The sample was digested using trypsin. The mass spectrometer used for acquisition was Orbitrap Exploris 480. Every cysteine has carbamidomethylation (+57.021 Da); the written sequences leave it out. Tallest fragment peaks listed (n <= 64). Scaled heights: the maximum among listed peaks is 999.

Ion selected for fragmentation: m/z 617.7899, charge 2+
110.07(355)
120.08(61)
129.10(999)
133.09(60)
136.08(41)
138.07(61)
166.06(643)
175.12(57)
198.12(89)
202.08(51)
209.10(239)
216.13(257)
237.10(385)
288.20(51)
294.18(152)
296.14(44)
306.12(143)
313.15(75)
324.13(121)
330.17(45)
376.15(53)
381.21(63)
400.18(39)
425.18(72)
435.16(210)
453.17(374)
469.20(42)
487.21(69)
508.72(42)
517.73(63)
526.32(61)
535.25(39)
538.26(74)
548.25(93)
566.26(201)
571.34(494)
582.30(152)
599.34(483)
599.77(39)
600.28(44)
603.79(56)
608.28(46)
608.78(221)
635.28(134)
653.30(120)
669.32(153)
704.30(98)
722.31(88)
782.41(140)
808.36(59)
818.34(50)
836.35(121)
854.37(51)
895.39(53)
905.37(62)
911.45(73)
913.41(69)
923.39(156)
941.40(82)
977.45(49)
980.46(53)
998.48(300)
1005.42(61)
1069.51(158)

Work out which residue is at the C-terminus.
Phenylalanine (F).

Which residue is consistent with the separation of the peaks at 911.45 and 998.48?
Gap: 87.03 | Match: serine (S) | Residue mass: 87.03

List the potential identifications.
(fo)-HASELSSNSKF
Confidence: strong, 85%
Other candidates: something unlisted, very weak, 15%

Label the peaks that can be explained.
y2 294.18, y3 381.21, y5 582.30, y6 669.32, y7 782.41, y8 911.45, y9 998.48, y10 1069.51, b1 166.06, b2 237.10, b3 324.13, b4 453.17, b5 566.26, b6 653.30, b8 854.37, b9 941.40, b10^2+ 535.25, y9-H2O 980.46, b3-H2O 306.12, b4-H2O 435.16, b5-H2O 548.25, b6-H2O 635.28, b7-H2O 722.31, b8-H2O 836.35, b9-H2O 923.39, a1 138.07, a2 209.10, a3 296.14, a4 425.18, a5 538.26, a9 913.41, parent-H2O^2+ 608.78, int. SK-H2O 198.12, int. SN 202.08, int. SK 216.13, int. SSNS 376.15, immonium H 110.07, immonium F 120.08

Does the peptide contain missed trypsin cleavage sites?
After K10; 1 in total.